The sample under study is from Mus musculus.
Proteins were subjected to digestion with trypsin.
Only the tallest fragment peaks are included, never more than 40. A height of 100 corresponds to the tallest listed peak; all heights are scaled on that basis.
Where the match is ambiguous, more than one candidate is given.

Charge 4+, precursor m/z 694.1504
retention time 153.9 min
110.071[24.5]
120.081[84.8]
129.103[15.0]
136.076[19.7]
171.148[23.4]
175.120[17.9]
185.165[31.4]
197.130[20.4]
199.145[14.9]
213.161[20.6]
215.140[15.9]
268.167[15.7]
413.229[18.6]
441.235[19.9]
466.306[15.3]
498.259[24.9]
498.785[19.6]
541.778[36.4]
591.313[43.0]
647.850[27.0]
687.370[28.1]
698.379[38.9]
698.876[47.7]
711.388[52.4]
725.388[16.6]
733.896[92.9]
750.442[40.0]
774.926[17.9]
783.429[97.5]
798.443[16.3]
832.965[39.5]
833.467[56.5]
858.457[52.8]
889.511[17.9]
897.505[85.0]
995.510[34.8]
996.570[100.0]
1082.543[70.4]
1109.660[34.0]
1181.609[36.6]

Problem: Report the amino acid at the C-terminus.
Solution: Arginine [R].

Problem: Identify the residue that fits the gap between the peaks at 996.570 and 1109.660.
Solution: Here the gap is 113.090, a match for leucine or isoleucine (L/I) with its residue mass of 113.084.

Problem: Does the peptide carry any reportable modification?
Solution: None.

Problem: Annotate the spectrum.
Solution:
* 175.12 = y1
* 413.23 = y3
* 711.39 = y6
* 858.46 = y7
* 995.51 = y8
* 498.26 = y8^2
* 1082.54 = y9
* 541.78 = y9^2
* 1181.61 = y10
* 591.31 = y10^2
* 647.85 = y11^2
* 698.38 = y12^2
* 733.90 = y13^2
* 783.43 = y14^2
* 832.97 = y15^2
* 889.51 = y16^2
* 197.13 = b2
* 750.44 = b7
* 897.51 = b8
* 996.57 = b9
* 1109.66 = b10
* 833.47 = b23^3
* 725.39 = y13-17^2
* 774.93 = y14-17^2
* 171.15 = int VV-28
* 185.17 = int VI-28
* 199.15 = int VV
* 213.16 = int VI
* 215.14 = int TI
* 441.24 = int IPTE
* 687.37 = int PTELFV
* 110.07 = Imm-H
* 120.08 = Imm-F
* 698.88 = y12^2 13C

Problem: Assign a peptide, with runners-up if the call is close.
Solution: VPIPTELFVIVVATIVSHFGQLHTR - very high